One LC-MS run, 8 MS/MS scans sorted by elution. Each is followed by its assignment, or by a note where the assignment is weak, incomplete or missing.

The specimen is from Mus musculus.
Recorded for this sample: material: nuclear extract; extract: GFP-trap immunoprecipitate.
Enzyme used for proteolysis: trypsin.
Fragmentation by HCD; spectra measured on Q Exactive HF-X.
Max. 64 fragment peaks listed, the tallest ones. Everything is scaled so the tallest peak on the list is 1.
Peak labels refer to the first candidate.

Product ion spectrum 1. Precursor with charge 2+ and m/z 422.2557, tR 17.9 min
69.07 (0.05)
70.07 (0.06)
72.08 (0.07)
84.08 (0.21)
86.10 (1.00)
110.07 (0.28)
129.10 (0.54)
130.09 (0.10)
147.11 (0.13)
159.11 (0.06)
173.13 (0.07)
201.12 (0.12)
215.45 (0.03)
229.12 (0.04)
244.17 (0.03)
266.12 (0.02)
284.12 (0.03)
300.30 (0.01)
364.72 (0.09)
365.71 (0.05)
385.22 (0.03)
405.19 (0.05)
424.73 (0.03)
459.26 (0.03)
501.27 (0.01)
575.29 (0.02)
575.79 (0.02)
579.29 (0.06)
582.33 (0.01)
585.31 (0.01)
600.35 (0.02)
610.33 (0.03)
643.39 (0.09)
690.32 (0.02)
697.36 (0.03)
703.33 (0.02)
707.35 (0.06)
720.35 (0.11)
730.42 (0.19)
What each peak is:
147.11  y1
244.17  y2
643.39  y6
730.42  y7
365.71  y7(2+)
201.12  b2
501.27  b5
600.35  b6
129.10  y1-18
130.09  y1-17
582.33  b6-18
173.13  a2
70.07  immonium P
72.08  immonium V
84.08  immonium K-17
86.10  immonium L/I
Leading candidate: ISGSRVPK (99%)
Error: -0.7 ppm
Intensity explained: 71%
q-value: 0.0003
Neutral mass: 842.497 Da
Residues whose order the peaks leave open: G3-R5

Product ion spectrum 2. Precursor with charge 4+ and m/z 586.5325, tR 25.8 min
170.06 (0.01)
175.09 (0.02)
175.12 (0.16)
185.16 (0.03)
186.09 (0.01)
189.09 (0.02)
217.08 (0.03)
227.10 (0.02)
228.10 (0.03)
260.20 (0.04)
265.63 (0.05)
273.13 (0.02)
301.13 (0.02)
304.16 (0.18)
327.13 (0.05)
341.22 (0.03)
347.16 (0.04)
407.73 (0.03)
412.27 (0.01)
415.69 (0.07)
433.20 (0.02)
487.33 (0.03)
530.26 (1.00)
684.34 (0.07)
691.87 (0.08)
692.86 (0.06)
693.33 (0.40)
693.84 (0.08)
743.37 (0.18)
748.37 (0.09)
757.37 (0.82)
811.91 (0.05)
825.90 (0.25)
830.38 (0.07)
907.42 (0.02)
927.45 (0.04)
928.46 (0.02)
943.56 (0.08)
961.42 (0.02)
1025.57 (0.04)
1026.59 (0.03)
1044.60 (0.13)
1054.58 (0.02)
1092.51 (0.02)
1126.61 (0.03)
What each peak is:
175.12  y1
304.16  y2
433.20  y3
530.26  y4
265.63  y4(2+)
693.33  y5
347.16  y5(2+)
830.38  y6
415.69  y6(2+)
927.45  b9
757.37  b15(2+)
825.90  b16(2+)
907.42  b17(2+)
228.10  b4-17(2+)
684.34  b14-18(2+)
748.37  b15-18(2+)
227.10  internal-PE
273.13  internal-HY-28
301.13  internal-HY
341.22  internal-GVIA
Leading candidate: EGERGVIADRGSGTQHYPEER (90%)
Error: +0.4 ppm
Intensity explained: 75%
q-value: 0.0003
Protein match: SAFB-like transcription modulator (Sltm, Q8CH25)
Neutral mass: 2342.101 Da
Residues whose order the peaks leave open: E1-D9, R10-Q15

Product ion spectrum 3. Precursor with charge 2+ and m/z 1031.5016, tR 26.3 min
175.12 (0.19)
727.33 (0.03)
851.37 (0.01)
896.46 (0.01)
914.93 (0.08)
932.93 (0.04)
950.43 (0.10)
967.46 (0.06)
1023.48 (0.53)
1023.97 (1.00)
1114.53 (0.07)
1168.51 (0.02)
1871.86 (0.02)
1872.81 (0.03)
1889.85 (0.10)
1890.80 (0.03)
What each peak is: no ion series assigned
Leading candidate: unknown
Neutral mass: 2060.989 Da

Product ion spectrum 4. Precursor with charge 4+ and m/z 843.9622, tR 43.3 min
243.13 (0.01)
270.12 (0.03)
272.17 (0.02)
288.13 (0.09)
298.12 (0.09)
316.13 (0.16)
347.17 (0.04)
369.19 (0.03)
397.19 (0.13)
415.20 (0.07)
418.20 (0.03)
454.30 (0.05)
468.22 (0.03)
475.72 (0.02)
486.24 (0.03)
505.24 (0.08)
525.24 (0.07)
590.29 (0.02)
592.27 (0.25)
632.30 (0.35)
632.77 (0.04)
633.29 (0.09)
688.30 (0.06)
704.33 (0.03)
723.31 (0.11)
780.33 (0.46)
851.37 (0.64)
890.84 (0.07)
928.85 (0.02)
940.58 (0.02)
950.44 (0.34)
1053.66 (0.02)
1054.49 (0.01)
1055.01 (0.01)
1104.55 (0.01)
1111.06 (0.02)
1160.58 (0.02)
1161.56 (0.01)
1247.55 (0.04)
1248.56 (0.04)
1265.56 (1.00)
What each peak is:
454.30  y4
940.58  y8
1053.66  y9
590.29  b5
704.33  b6
1111.06  b20(2+)
1160.58  b21(2+)
316.13  b3-18
Leading candidate: FADQKNPPNQSSNERPPSLLVIETKKPPLK (60%) / something else (40%)
Neutral mass: 3371.820 Da

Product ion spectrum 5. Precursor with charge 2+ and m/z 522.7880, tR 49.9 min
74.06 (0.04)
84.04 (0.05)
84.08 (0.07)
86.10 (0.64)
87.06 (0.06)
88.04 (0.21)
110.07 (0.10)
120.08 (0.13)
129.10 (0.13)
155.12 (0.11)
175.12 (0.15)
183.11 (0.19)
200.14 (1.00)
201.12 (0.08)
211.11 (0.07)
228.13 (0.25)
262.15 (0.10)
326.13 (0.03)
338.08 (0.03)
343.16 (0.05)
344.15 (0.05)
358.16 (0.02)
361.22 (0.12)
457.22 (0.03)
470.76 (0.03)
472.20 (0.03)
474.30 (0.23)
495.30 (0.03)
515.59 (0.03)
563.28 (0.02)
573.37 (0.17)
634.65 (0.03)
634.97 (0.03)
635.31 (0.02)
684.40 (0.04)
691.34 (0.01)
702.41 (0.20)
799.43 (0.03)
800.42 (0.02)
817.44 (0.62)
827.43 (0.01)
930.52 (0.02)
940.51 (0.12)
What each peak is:
175.12  y1
262.15  y2
361.22  y3
474.30  y4
573.37  y5
702.41  y6
817.44  y7
930.52  y8
228.13  b2
343.16  b3
472.20  b4
684.40  y6-18
799.43  y7-18
800.42  y7-17
211.11  b2-17
326.13  b3-17
87.06  a1
200.14  a2
344.15  internal-DEV
84.04  immonium E-18
86.10  immonium L/I
88.04  immonium D
Leading candidate: NLDEVLVSR (99%)
Error: +0.3 ppm
Intensity explained: 77%
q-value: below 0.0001
Neutral mass: 1043.561 Da
Residues whose order the peaks leave open: none

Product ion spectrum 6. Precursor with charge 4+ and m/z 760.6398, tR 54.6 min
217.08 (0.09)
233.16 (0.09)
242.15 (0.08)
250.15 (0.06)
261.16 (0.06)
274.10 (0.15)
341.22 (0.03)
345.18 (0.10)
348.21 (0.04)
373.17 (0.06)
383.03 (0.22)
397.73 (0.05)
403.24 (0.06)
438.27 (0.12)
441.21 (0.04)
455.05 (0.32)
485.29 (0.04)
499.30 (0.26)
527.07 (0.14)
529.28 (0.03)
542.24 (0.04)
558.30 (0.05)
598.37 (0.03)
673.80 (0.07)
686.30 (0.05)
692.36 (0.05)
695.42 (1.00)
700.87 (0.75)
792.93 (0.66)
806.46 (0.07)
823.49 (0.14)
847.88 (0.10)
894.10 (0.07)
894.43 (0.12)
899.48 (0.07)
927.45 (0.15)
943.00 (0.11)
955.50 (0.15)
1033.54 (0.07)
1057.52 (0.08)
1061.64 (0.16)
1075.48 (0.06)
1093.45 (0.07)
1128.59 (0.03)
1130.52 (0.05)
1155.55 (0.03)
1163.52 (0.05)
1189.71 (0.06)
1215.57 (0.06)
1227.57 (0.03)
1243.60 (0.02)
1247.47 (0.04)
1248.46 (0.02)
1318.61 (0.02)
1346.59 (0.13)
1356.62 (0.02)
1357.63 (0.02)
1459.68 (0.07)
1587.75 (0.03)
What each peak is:
558.30  y10(2+)
700.87  y13(2+)
792.93  y15(2+)
899.48  y17(2+)
943.00  y18(2+)
686.30  b7
1155.55  b12
1356.62  b14
692.36  y13-17(2+)
345.18  internal-STGV
542.24  internal-PESEV
1357.63  b14+i
Leading candidate: TAAPESEVSSPVSNVAIPSTPQSTGVNTRR (60%) / something else (40%)
Neutral mass: 3038.530 Da
Further peaks fit a co-eluting peptide: SEGVGTCSEKDPGVLQPVPLGGR [z=3] - b2 217.08, b3 274.10, b4 373.17, y5 499.30, y7 695.42, b11 1093.45, b14 1346.59, b15 1459.68

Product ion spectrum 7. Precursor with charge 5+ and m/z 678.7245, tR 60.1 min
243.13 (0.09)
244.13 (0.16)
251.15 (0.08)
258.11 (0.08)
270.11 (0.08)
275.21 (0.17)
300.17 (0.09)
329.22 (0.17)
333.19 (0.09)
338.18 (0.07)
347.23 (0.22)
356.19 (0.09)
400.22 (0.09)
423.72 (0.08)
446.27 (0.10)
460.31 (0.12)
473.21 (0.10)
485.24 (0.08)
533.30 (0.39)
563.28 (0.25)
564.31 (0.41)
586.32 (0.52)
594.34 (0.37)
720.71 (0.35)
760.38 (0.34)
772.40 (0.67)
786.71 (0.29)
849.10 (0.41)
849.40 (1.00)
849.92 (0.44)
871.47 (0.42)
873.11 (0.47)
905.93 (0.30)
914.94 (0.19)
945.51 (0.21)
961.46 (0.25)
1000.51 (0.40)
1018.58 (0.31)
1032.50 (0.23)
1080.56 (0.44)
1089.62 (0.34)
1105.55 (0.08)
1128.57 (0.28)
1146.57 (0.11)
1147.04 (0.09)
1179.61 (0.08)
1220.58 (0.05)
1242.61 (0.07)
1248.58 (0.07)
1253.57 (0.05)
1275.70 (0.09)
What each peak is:
275.21  y2
423.72  y8(2+)
961.46  y9
1032.50  y10
1248.58  y12
914.94  b15(2+)
786.71  b20(3+)
244.13  y4-17(2+)
586.32  y5-17
905.93  b15-18(2+)
Leading candidate: EMNEFIHREQNSLSLLEASEADGDAVNDKK (60%) / something else (40%)
Neutral mass: 3388.586 Da
Further peaks fit a co-eluting peptide: YKDGVPVSVAETQTVISIK [z=3] - y3 347.23, y4 460.31, b5 563.28, b9 945.51, y9 1018.58, y10 1089.62

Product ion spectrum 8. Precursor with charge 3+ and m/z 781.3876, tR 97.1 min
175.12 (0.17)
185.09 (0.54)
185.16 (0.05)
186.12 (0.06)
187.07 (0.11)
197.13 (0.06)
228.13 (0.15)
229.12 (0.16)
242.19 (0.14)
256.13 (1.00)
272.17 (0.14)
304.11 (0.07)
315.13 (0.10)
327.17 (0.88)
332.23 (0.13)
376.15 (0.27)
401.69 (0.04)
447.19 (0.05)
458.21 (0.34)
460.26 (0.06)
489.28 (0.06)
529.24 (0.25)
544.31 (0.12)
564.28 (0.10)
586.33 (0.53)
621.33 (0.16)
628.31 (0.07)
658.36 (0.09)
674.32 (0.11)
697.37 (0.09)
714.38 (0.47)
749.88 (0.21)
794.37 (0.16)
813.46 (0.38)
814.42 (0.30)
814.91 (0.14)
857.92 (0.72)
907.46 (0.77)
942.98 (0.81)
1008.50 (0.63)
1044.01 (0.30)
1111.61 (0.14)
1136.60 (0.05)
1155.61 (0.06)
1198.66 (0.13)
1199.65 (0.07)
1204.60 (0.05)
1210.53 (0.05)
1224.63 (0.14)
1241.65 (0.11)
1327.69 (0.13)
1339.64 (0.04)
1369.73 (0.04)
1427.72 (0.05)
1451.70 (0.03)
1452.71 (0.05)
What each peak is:
175.12  y1
460.26  y3
1241.65  y10
621.33  y10(2+)
1427.72  y11
749.88  y12(2+)
857.92  y14(2+)
907.46  y15(2+)
942.98  y16(2+)
1008.50  y17(2+)
1044.01  y18(2+)
185.09  b2
256.13  b3
327.17  b4
458.21  b5
529.24  b6
628.31  b7
1224.63  y10-17
228.13  a3
Leading candidate: (ac)-AAAAMAVSEAWPELELAERER (99%)
Error: +1.6 ppm
Intensity explained: 61%
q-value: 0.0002
Protein match: Leucine-rich repeat-containing protein 47 (Lrrc47, Q505F5)
Neutral mass: 2341.141 Da
Residues whose order the peaks leave open: A1-A2, S8-E9, P12-E18, R19-E20